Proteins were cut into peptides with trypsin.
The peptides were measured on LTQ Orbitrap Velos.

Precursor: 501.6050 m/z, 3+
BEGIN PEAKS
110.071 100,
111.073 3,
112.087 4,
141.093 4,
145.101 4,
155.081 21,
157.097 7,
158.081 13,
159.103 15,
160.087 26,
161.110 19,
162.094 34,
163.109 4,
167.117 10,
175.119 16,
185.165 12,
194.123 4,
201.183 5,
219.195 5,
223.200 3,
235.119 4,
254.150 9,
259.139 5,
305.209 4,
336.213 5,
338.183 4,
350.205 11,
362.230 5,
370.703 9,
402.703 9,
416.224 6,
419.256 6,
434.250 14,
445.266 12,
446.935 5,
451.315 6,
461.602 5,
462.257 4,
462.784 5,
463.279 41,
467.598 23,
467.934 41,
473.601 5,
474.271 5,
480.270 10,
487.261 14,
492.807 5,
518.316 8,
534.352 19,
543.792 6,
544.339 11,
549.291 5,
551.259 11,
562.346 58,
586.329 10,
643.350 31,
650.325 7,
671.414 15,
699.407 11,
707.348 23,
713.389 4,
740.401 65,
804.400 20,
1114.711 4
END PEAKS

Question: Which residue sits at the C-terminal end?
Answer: R, arginine.

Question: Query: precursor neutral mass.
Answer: 1501.793 Da; that is (m/z − 1.00728) times 3.

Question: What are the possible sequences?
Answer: (itraq8)-GTVHPGVAGM(ox)TR
Confidence: 99%

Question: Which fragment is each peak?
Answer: 110.071: H immonium, 111.073: H immonium 13C, 112.087: R-NH3 immonium, 155.081: int PG, 157.097: int GV, 175.119: y1, 235.119: int HP, 254.150: int PGV, 259.139: y2-NH3, 305.209: tag ion, 338.183: int TVH, 350.205: b4++, 362.230: b1, 370.703: y8-CH4SO++, 402.703: y8++, 416.224: y4-CH4SO, 445.266: b2-H2O, 463.279: b2, 480.270: parent-CH4SO+++, 487.261: y5-CH4SO, 534.352: a3, 544.339: b3-H2O, 551.259: y5, 562.346: b3, 586.329: y6-CH4SO, 643.350: y7-CH4SO, 650.325: y6, 671.414: a4, 699.407: b4, 707.348: y7, 740.401: y8-CH4SO, 804.400: y8